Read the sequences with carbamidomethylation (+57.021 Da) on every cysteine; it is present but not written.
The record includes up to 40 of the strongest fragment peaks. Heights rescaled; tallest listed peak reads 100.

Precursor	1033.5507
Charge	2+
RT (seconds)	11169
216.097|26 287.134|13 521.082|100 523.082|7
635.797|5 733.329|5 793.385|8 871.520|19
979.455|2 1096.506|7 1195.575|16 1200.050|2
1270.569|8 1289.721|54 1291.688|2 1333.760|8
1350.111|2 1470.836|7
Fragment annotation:
y(8) 871.520
y(12) 1333.760
y(13) +H 1470.836
b(6) 733.329
b(9) +SLY 1096.506
b(10) +V 1195.575
Matches:
* FGEYVHSLYVPTSLNLVK (tentative)
Observed mass: 2065.087 Da

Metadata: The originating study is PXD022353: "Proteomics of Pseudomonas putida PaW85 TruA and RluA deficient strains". Sample: Pseudomonas putida KT2440. The sample: strain: PaW85 (KT2440 isogenic); material: whole cells; genotype: rluA deletion; medium: M9 glucose + casamino acids; time: mid-log phase. Protease for the digest: trypsin. MS instrument: LTQ Orbitrap XL.